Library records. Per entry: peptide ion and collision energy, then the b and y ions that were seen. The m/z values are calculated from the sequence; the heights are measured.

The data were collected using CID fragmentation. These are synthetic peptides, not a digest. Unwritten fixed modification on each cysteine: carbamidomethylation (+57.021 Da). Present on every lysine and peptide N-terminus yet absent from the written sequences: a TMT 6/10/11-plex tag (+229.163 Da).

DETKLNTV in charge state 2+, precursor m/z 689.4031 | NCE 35
    picco 580.3398 int. 999 (b6^2)
    picco 630.8636 int. 789 (b7^2)
    picco 523.3184 int. 350 (b5^2)
    picco 466.7763 int. 290 (b4^2)
    picco 904.5665 int. 240 (y6)
    picco 345.1971 int. 220 (b1)
    picco 1033.6091 int. 210 (y7)
    picco 474.2397 int. 200 (b2)
    picco 452.7869 int. 80 (y6^2)
    picco 803.5188 int. 80 (y5)
    picco 446.2609 int. 70 (y4)
    picco 575.2874 int. 70 (b3)
    picco 932.5453 int. 40 (b4)
    picco 1045.6294 int. 40 (b5)
    picco 517.3082 int. 10 (y7^2)
    picco 1159.6724 int. 10 (b6)

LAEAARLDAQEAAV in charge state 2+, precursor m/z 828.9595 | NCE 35
    picco 770.4200 int. 999 (b13^2)
    picco 734.9015 int. 869 (b12^2)
    picco 699.3829 int. 679 (b11^2)
    picco 535.3138 int. 410 (b8^2)
    picco 614.3711 int. 320 (b4)
    picco 543.3340 int. 250 (b3)
    picco 685.4082 int. 170 (b5)
    picco 1069.6204 int. 110 (b8)
    picco 1314.6648 int. 90 (y13)
    picco 343.2543 int. 80 (b1)
    picco 1114.5851 int. 70 (y11)
    picco 414.2914 int. 40 (b2)
    picco 486.7591 int. 40 (y9^2)
    picco 634.8616 int. 40 (b10^2)
    picco 1243.6277 int. 40 (y12)
    picco 570.8323 int. 30 (b9^2)
    picco 622.3175 int. 30 (y12^2)
    picco 1268.7161 int. 30 (b10)
    picco 657.8361 int. 20 (y13^2)
    picco 703.3257 int. 20 (y7)
    picco 841.5093 int. 20 (b6)
    picco 954.5934 int. 20 (b7)
    picco 972.5109 int. 20 (y9)
    picco 1043.5480 int. 20 (y10)
    picco 1140.6575 int. 20 (b9)
    picco 588.2988 int. 10 (y6)

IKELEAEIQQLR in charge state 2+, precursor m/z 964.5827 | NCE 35
    picco 857.4839 int. 999 (y7)
    picco 1271.7611 int. 929 (b7)
    picco 1071.6814 int. 899 (b5)
    picco 657.4042 int. 889 (y5)
    picco 820.9848 int. 799 (b10^2)
    picco 829.5547 int. 649 (b3)
    picco 793.4592 int. 579 (y11^2)
    picco 756.9555 int. 549 (b9^2)
    picco 877.5269 int. 509 (b11^2)
    picco 1099.6106 int. 509 (y9)
    picco 636.3842 int. 500 (b7^2)
    picco 942.6389 int. 410 (b4)
    picco 1228.6532 int. 360 (y10)
    picco 700.5121 int. 330 (b2)
    picco 1585.9111 int. 310 (y11)
    picco 692.9262 int. 300 (b8^2)
    picco 1754.0464 int. 280 (b11)
    picco 1142.7185 int. 270 (b6)
    picco 1384.8452 int. 270 (b8)
    picco 986.5266 int. 220 (y8)
    picco 1512.9038 int. 190 (b9)
    picco 786.4468 int. 140 (y6)
    picco 1640.9624 int. 130 (b10)
    picco 544.3202 int. 120 (y4)
    picco 343.2543 int. 110 (b1)
    picco 571.8629 int. 90 (b6^2)
    picco 416.2616 int. 50 (y3)
    picco 288.2030 int. 20 (y2)
    picco 493.7669 int. 10 (y8^2)

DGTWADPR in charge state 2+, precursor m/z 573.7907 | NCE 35
    picco 875.4097 int. 999 (b6)
    picco 272.1717 int. 709 (y2)
    picco 175.1190 int. 40 (y1)
    picco 345.1971 int. 30 (b1)
    picco 802.3842 int. 20 (y7)
    picco 760.3827 int. 10 (b5)

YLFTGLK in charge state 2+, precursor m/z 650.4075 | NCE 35
    picco 794.4974 int. 999 (y5)
    picco 506.3176 int. 899 (b2)
    picco 907.5814 int. 889 (y6)
    picco 393.2336 int. 869 (b1)
    picco 376.2757 int. 559 (y1)
    picco 546.3813 int. 549 (y3)
    picco 754.4337 int. 290 (b4)
    picco 924.5392 int. 260 (b6)
    picco 811.4551 int. 200 (b5)
    picco 489.3598 int. 180 (y2)
    picco 653.3860 int. 130 (b3)
    picco 397.7523 int. 10 (y5^2)

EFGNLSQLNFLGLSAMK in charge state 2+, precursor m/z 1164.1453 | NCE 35
    picco 835.4909 int. 999 (y6)
    picco 677.3456 int. 549 (b4)
    picco 1118.6044 int. 539 (b8)
    picco 665.3854 int. 529 (y4)
    picco 1209.6863 int. 519 (y9)
    picco 1005.5203 int. 490 (b7)
    picco 790.4297 int. 470 (b5)
    picco 1492.7998 int. 440 (b11)
    picco 948.5750 int. 430 (y7)
    picco 1095.6433 int. 400 (y8)
    picco 1232.6472 int. 380 (b9)
    picco 1379.7157 int. 370 (b10)
    picco 1322.7704 int. 350 (y10)
    picco 1537.8610 int. 350 (y12)
    picco 507.3162 int. 250 (y2)
    picco 578.3533 int. 240 (y3)
    picco 877.4617 int. 240 (b6)
    picco 376.2757 int. 190 (y1)
    picco 1450.8290 int. 190 (y11)
    picco 1662.9053 int. 190 (b13)
    picco 778.4694 int. 170 (y5)
    picco 1549.8212 int. 160 (b12)
    picco 1822.0094 int. 140 (y15)
    picco 506.2812 int. 120 (b2)
    picco 1650.9451 int. 120 (y13)
    picco 563.3027 int. 110 (b3)
    picco 359.2128 int. 100 (b1)
    picco 1749.9373 int. 80 (b14)
    picco 1952.0149 int. 80 (b16)
    picco 1969.0779 int. 80 (y16)
    picco 1764.9879 int. 50 (y14)
    picco 1820.9744 int. 50 (b15)
    picco 985.0425 int. 20 (y16^2)
    picco 548.3253 int. 10 (y8^2)

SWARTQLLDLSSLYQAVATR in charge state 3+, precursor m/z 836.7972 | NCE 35
    picco 650.8642 int. 999 (b9^2)
    picco 1208.6633 int. 526 (y11)
    picco 808.4312 int. 333 (y7)
    picco 794.4382 int. 247 (b12^2)
    picco 1095.5793 int. 226 (y10)
    picco 1096.5947 int. 215 (y19^2)
    picco 707.4062 int. 204 (b10^2)
    picco 996.5413 int. 193 (b15^2)
    picco 850.9803 int. 172 (b13^2)
    picco 932.5120 int. 161 (b14^2)
    picco 1008.5472 int. 161 (y9)
    picco 593.3507 int. 150 (b8^2)
    picco 1167.6364 int. 129 (b19^2)
    picco 645.3679 int. 118 (y6)
    picco 921.5153 int. 118 (y8)
    picco 750.9222 int. 107 (b11^2)
    picco 1081.5940 int. 107 (b17^2)
    picco 536.8087 int. 97 (b7^2)
    picco 1323.6903 int. 86 (y12)
    picco 480.2667 int. 75 (b6^2)
    picco 517.3093 int. 75 (y5)
    picco 1032.0598 int. 75 (b16^2)
    picco 1003.5551 int. 64 (y18^2)
    picco 1117.1125 int. 64 (b18^2)
    picco 1072.6101 int. 54 (b7)
    picco 574.3187 int. 43 (b3)
    picco 1300.7211 int. 43 (b9)
    picco 317.2022 int. 32 (b1)
    picco 347.2037 int. 32 (y3)
    picco 365.7135 int. 32 (b4^2)
    picco 446.2722 int. 32 (y4)
    picco 503.2816 int. 32 (b2)
    picco 775.4329 int. 32 (y14^2)
    picco 959.5260 int. 32 (b6)
    picco 416.2374 int. 21 (b5^2)
    picco 718.8908 int. 21 (y13^2)
    picco 730.4198 int. 21 (b4)
    picco 889.9860 int. 21 (y16^2)
    picco 968.0366 int. 21 (y17^2)
    picco 1185.6942 int. 21 (b8)
    picco 1436.7744 int. 21 (y13)
    picco 504.7773 int. 11 (y9^2)
    picco 1413.8052 int. 11 (b10)
    picco 1549.8584 int. 11 (y14)

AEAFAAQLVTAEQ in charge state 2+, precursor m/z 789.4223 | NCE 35
    picco 1130.6407 int. 999 (b9)
    picco 448.2038 int. 350 (y4)
    picco 1302.7255 int. 350 (b11)
    picco 918.4882 int. 333 (b7)
    picco 1031.5723 int. 298 (b8)
    picco 719.3926 int. 228 (b5)
    picco 1231.6884 int. 210 (b10)
    picco 660.3563 int. 140 (y6)
    picco 276.1190 int. 123 (y2)
    picco 547.2722 int. 123 (y5)
    picco 1431.7681 int. 123 (b12)
    picco 648.3555 int. 105 (b4)
    picco 347.1561 int. 70 (y3)
    picco 859.4520 int. 70 (y8)
    picco 430.2499 int. 53 (b2)
    picco 930.4891 int. 53 (y9)
    picco 501.2870 int. 35 (b3)
    picco 1077.5575 int. 35 (y10)